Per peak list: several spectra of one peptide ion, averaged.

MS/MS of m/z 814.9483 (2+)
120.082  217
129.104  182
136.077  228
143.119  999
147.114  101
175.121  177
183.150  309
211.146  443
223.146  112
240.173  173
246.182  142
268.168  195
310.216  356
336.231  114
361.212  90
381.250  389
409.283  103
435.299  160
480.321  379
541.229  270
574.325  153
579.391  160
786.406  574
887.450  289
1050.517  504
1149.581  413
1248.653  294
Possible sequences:
1) (+57.02)-LPIVVYTPDNVDVK | 0.99
Modifications: carbamidomethylation on the N-terminus; Formula: C75H121N17O23; Matched intensity: 90%; Backbone bonds with an ion: 10 of 13; Taxon: Escherichia coli; Order not shown by the fragments: L1-P2, P8-D9, N10-V11
Assigned peaks: y(1) at 147.114; y(2) at 246.182; y(3) at 361.212; y(5) at 574.325; y(7) at 786.406; y(8) at 887.450; y(9) at 1050.517; y(10) at 1149.581; y(11) at 1248.653; b(2) at 268.168; b(3) at 381.250; b(4) at 480.321; b(5) at 579.391; y(1)-H2O at 129.104; a(1) at 143.119; a(2) at 240.173; internal-PI-CO at 183.150; internal-PI at 211.146; internal-PIV at 310.216; internal-PIVV at 409.283; internal-PDNVD at 541.229; imm(Y) at 136.077

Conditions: organism=Escherichia coli. Fragmentation: HCD.